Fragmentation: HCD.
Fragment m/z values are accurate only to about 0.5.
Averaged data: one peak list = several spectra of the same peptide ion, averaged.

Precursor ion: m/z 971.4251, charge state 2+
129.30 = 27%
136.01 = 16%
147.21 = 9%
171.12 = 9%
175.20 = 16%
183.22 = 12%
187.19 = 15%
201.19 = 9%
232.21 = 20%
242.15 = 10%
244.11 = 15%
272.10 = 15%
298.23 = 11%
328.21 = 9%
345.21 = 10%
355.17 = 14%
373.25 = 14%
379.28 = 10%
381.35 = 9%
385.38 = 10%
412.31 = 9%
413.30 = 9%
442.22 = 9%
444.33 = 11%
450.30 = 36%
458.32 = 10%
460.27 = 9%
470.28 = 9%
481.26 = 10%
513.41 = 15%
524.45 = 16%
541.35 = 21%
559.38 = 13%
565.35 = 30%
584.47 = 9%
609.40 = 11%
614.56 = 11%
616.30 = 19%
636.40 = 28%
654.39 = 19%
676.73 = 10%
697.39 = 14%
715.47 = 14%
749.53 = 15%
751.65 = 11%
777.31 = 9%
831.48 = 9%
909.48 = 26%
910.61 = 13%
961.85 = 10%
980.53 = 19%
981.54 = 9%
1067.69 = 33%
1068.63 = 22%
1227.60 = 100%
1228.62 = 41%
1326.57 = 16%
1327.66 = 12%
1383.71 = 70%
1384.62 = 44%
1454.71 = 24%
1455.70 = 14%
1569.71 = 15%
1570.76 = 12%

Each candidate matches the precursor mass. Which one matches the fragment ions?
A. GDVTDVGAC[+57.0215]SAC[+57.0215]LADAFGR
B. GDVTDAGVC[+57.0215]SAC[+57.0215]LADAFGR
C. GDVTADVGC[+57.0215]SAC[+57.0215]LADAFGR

B - GDVTDAGVC[+57.0215]SAC[+57.0215]LADAFGR.

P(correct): 99%
Annotated peaks: 1227.60 y11; 1383.71 y13; 1384.62 y13+i; 1228.62 y11+i; 450.30 y4; 1067.69 y10; 565.35 y5; 636.40 y6; 909.48 y8; 1454.71 y14; 1068.63 y10+i; 541.35 b6-H2O; 232.21 y2; 616.30 b7; 980.53 y9; 1326.57 y12; 175.20 y1; 749.53 y7; 1569.71 y15; 272.10 b3; 244.11 a3; 1455.70 y14+i; 355.17 b4-H2O; 373.25 b4; 715.47 b8; 697.39 b8-H2O; 910.61 y8+i; 559.38 b6; 1327.66 y12+i; 1570.76 y15+i; 614.56 y11^2; 379.28 y3; 345.21 a4; 470.28 b5-H2O; 981.54 y9+i; 460.27 a5